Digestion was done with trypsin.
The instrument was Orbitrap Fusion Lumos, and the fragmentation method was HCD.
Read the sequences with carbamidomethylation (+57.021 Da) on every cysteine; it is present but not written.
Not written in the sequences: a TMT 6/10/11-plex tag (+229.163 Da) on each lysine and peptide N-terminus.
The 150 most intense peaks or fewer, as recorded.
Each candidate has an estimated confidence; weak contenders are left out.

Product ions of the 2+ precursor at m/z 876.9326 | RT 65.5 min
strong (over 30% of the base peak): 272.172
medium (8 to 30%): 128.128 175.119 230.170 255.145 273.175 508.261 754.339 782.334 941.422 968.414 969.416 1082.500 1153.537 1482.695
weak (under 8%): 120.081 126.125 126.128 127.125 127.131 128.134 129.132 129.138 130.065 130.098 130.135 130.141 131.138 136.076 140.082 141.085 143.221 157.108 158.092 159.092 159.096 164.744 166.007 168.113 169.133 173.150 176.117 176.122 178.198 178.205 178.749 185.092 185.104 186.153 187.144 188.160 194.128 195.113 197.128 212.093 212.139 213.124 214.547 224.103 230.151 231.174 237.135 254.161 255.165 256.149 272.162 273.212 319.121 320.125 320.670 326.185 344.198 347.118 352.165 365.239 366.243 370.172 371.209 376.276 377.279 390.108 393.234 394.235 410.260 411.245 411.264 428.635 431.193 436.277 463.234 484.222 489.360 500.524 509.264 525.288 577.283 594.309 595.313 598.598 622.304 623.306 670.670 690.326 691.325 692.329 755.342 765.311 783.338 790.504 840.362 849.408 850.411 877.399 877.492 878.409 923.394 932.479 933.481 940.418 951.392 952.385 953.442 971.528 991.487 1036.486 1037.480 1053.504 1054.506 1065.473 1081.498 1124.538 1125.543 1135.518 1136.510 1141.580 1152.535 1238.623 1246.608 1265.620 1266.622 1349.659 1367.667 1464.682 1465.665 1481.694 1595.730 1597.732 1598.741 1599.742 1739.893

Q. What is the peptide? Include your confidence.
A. YDNCWLALTDPR
ID confidence: confident

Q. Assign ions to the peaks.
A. 175.119 y_1, 272.172 y_2, 971.528 y_8, 393.234 b_1, 508.261 b_2, 622.304 b_3, 782.334 b_4, 968.414 b_5, 1081.498 b_6, 1152.535 b_7, 1265.620 b_8, 1481.694 b_10, 157.108 y_1-H2O, 158.092 y_1-NH3, 254.161 y_2-H2O, 255.145 y_2-NH3, 370.172 y_3-NH3, 765.311 b_4-NH3, 951.392 b_5-NH3, 1135.518 b_7-NH3, 365.239 a_1, 594.309 a_3, 754.339 a_4, 940.418 a_5, 1053.504 a_6, 1124.538 a_7, 319.121 int CW-CO, 347.118 int CW, 371.209 int WLA, 390.108 int DNC, 136.076 immonium Y, 159.092 immonium W, 230.170 cleaved tag, 126.125 reporter, 126.128 reporter, 127.125 reporter, 127.131 reporter, 128.128 reporter, 128.134 reporter, 129.132 reporter, 129.138 reporter, 130.135 reporter, 130.141 reporter, 131.138 reporter, 159.096 y_1-NH3 isotope, 176.122 y_1 isotope, 231.174 cleaved tag isotope, 255.165 y_2-H2O isotope, 256.149 y_2-NH3 isotope, 273.175 y_2 isotope, 366.243 a_1 isotope, 394.235 b_1 isotope, 509.264 b_2 isotope, 595.313 a_3 isotope, 623.306 b_3 isotope, 755.342 a_4 isotope, 783.338 b_4 isotope, 941.422 a_5 isotope, 969.416 b_5 isotope

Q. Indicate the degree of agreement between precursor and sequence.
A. The deviation from the calculated m/z of 876.9325 is +0.1 ppm.

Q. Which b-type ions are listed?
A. b1, b2, b3, b4, b5, b6, b7, b8 and b10.

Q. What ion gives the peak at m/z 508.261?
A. The ion b_2 gives the peak at m/z 508.261; it corresponds to the first 2 residues (YD), charge 1+.